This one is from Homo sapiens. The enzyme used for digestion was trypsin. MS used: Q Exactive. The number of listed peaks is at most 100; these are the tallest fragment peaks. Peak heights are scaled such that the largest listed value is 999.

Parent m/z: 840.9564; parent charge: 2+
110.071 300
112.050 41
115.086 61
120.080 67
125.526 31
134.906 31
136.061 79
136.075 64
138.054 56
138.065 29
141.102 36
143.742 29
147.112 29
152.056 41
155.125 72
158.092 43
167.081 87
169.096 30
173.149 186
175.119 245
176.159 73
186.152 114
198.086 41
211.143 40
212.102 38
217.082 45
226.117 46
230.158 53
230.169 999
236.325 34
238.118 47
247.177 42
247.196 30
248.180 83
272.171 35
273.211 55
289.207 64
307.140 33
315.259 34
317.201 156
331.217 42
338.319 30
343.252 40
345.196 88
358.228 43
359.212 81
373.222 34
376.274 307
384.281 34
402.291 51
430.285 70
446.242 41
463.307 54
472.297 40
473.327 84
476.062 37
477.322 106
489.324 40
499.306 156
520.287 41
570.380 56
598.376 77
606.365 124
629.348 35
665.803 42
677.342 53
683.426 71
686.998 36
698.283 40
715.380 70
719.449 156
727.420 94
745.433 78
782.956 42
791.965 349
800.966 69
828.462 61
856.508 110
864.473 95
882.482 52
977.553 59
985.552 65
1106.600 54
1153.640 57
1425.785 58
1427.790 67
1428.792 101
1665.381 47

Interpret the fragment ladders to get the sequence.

Precursor m/z 840.9564, charge 2+, neutral mass 1679.898 Da.

In the y series, reading runs from the C-terminus and begins at water plus a proton (19.018):
y1 376.274: +357.256 = K(+229.16)
y2 477.322: +101.048 = T
y3 606.365: +129.043 = E
y4 719.449: +113.084 = L/I
y5 856.508: +137.059 = H
y6 985.552: +129.044 = E
Going from the last y ion to the whole peptide (MH+): 695.35 = an open gap

From the N-terminus, the b series, with one proton (1.007) as its origin:
b1 317.201: +316.194 = S with the terminal +229.16
b2 430.285: +113.084 = L/I

Joining the ladders at b 430.285 and y 985.552: 266.08 = an open gap

From these steps alone: (+229.16)-SL[266.08]EHLETK(+229.16). L is written for L/I.

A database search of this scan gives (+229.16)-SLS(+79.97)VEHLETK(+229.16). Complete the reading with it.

The gap of 266.08 is S(+79.97)V, calculated 266.067.
Total: 1679.890 Da calculated, 1679.898 Da from the precursor.

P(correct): 99%
Ions assigned:
| m/z | ion |
|---|---|
| 376.27 | y1 |
| 477.32 | y2 |
| 606.37 | y3 |
| 719.45 | y4 |
| 856.51 | y5 |
| 985.55 | y6 |
| 317.20 | b1 |
| 430.29 | b2 |
| 1153.64 | y8-H3PO4 |
| 499.31 | b3-H3PO4 |
| 598.38 | b4-H3PO4 |
| 727.42 | b5-H3PO4 |
| 864.47 | b6-H3PO4 |
| 977.55 | b7-H3PO4 |
| 1106.60 | b8-H3PO4 |
| 289.21 | a1 |
| 402.29 | a2 |
| 791.97 | prec-H3PO4++ |
| 110.07 | immonium H |
| 230.17 | cleaved tag |